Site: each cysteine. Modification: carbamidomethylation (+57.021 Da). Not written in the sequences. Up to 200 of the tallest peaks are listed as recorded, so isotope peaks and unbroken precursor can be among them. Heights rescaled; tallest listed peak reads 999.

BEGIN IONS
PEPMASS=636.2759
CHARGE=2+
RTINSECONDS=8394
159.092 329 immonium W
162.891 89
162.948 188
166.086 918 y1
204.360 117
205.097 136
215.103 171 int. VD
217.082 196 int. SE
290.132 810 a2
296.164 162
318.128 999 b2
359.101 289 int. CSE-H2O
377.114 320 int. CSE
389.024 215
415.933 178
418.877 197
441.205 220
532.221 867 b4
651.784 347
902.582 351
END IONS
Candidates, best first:
1. MWVDVCSEVF (medium)

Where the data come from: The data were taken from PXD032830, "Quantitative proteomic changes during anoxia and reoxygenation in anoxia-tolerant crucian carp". Experimental condition: organism: Carassius carassius. enzyme=trypsin. Acquired on Q Exactive.